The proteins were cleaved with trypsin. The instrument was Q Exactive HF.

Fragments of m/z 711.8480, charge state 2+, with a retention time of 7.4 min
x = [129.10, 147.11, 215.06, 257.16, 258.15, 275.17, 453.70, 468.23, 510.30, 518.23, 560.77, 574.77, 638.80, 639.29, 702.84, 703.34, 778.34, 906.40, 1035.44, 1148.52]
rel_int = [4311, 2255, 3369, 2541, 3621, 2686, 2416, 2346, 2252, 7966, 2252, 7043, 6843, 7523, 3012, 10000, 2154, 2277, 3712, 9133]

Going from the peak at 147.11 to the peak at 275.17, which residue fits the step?
A difference of 128.06 is observed; it matches glutamine (Q), residue mass 128.06.

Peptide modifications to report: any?
No reportable modification.

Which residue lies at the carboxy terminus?
K, that is, lysine.

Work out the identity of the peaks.
147.11 -> y(1), 275.17 -> y(2), 778.34 -> b(6), 906.40 -> b(7), 453.70 -> b(7)++, 1035.44 -> b(8), 518.23 -> b(8)++, 1148.52 -> b(9), 574.77 -> b(9)++, 638.80 -> b(10)++, 129.10 -> y(1)-H2O, 257.16 -> y(2)-H2O, 258.15 -> y(2)-NH3, 702.84 -> precursor-H2O++, 703.34 -> precursor-NH3++

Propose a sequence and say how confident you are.
SMHRHEQELQK
Probability correct: 99%